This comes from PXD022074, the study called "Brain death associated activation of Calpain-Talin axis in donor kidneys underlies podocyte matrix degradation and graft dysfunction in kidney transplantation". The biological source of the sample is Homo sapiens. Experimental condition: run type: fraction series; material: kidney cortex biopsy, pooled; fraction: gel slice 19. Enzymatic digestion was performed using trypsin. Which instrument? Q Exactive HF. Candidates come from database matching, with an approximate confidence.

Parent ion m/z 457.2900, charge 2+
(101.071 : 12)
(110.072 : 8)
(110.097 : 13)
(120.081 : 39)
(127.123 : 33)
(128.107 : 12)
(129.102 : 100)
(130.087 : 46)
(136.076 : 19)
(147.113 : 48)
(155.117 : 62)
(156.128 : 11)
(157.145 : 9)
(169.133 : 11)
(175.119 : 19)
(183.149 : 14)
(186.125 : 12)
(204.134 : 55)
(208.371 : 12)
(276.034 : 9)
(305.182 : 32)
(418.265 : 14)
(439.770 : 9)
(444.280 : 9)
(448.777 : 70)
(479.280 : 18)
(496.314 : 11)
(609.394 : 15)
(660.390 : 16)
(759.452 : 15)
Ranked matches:
#1 [+26.0157]-KVLELTGK: 90%
Calculated mass: 912.5644 Da
Precursor error: +1.1 ppm
Share of listed intensity explained: 73%
Cleavages seen: 6 of 7
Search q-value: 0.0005
Protein match: Glutamine amidotransferase-like class 1 domain-containing protein 3, mitochondrial (GATD3, P0DPI2)
Position in protein: 261-268
Measured neutral mass: 912.565 Da
Residues the ladder does not order: L3-E4
Ions assigned: 147.11 (y1 +K) | 204.13 (y2 +G) | 305.18 (y3 +T) | 418.27 (y4 +L) | 660.39 (y6 +LE) | 759.45 (y7 +V) | 155.12 (b1 +[+26.0157]-K) | 496.31 (b4 +VLE) | 609.39 (b5 +L) | 129.10 (y1-H2O) | 130.09 (y1-NH3) | 186.13 (y2-H2O) | 479.28 (b4-NH3) | 127.12 (a1) | 448.78 (precursor-NH3++)